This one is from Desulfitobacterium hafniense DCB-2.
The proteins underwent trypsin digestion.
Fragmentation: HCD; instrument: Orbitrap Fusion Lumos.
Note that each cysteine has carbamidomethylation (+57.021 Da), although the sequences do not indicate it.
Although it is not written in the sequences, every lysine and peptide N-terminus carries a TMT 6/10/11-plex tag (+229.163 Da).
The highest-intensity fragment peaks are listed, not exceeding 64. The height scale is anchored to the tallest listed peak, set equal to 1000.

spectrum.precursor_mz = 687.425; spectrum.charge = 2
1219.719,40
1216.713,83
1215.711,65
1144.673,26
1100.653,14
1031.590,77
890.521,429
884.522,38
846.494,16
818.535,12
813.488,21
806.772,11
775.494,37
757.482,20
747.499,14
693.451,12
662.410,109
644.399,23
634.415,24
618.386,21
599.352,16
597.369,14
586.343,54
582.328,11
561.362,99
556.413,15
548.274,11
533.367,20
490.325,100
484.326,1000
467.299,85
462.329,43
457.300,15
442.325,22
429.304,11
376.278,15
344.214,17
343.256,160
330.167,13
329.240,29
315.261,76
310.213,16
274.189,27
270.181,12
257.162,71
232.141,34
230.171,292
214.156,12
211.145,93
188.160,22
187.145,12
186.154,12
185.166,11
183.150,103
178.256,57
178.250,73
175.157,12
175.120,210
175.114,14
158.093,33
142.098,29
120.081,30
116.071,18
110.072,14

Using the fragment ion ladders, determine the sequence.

The neutral mass is 1372.835 Da for the 2+ precursor at m/z 687.425.

Start at 19.018 (water plus a proton) and follow the y series from the C-terminus:
y1 175.120: +156.102 = R
y2 274.189: +99.069 = V
y4 484.326: +210.137 = a mass that would fit L/I + P
y5 599.352: +115.026 = D
y7 813.488: +214.136 = a mass that would fit L/I + T
y8 884.522: +71.034 = A
y9 1031.590: +147.068 = F
How far from the last y ion to MH+? 342.25 = L/I with the terminal +229.16

b ladder (N-terminus first), start = proton (1.007):
b1 343.256: +342.249 = L/I with the terminal +229.16
b2 490.325: +147.069 = F
b3 561.362: +71.037 = A
b4 662.410: +101.048 = T
b5 775.494: +113.084 = L/I
b6 890.521: +115.027 = D
b8 1100.653: +210.132 = a mass that would fit L/I + P
Beyond the last b ion, up to the whole peptide (MH+, less water): 255.18 = a mass that would fit R + V

Together the steps give LFATLD[210.132 Da]VR, with each open stretch written as its mass. Leu and Ile weigh the same, so both are written L.

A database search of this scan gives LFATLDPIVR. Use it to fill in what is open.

PI accounts for the 210.132 gap (calc. 210.137).
The peptide's calculated mass is 1372.828 Da.

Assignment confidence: 99%
Fragment annotation: 120.081 imm. F; 158.093 y1-NH3; 175.120 y1; 183.150 int PI-CO; 211.145 int PI; 230.171 tag ion; 257.162 y2-NH3; 274.189 y2; 310.213 int PIV; 315.261 a1; 330.167 int TLD; 343.256 b1; 462.329 a2; 467.299 y4-NH3; 484.326 y4; 490.325 b2; 533.367 a3; 561.362 b3; 582.328 y5-NH3; 599.352 y5; 634.415 a4; 644.399 b4-H2O; 662.410 b4; 747.499 a5; 757.482 b5-H2O; 775.494 b5; 813.488 y7; 884.522 y8; 890.521 b6; 1031.590 y9; 1100.653 b8